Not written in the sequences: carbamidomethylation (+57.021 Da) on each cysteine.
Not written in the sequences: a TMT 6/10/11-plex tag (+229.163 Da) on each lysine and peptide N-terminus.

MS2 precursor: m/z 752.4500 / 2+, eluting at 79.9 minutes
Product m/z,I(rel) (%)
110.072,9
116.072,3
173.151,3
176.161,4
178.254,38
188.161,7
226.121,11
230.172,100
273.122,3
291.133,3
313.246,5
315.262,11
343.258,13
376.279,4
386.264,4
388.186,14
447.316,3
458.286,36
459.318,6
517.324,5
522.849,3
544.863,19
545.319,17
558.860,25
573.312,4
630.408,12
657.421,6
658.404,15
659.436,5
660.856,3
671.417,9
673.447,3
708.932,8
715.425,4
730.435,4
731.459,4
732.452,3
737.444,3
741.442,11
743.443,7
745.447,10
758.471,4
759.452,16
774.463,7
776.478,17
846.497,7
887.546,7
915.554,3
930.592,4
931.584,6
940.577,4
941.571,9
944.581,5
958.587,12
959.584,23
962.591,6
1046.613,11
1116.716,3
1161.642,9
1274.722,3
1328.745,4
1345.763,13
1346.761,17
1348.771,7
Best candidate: LDSLTKPQGS
Estimated probability: 0.99
Modified residues: only the fixed ones
Formula: C60[13C]8H116N14[15N]2O21
Calculated mass: 1502.8710 Da
Error: +9.6 ppm
Bonds covered: 8 of 9
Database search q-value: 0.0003
Specificity: one end was not made by the enzyme
Residues whose order the peaks leave open: G9-S10
What each peak is: 230.172 whole tag, 458.286 b(2), 558.860 b(6)(2+), 959.584 y(7), 545.319 b(3), 759.452 b(5), 658.404 b(4), 388.186 y(4), 343.258 b(1), 630.408 a(4), 315.262 a(1), 1046.613 y(8), 741.442 b(5)-18, 745.447 y(5), 671.417 b(8)(2+), 941.571 y(7)-18, 1161.642 y(9), 743.443 prec-18(2+), 846.497 y(6), 659.436 internal SLTK, 517.324 a(3), 731.459 a(5), 1116.716 b(6), 273.122 y(3)-18, 291.133 y(3)

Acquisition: Sample species: Desulfitobacterium hafniense DCB-2. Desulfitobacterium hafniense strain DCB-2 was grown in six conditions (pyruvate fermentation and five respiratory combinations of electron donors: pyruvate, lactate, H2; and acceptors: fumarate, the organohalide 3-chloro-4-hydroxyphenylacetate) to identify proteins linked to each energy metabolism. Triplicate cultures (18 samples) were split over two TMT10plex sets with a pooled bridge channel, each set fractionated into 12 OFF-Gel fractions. Sample conditions: strain: DCB-2; material: cells; extract: OFF-Gel peptide fraction; fraction: 05. The sample was digested using trypsin. Spectra were recorded on Orbitrap Fusion Lumos using HCD fragmentation.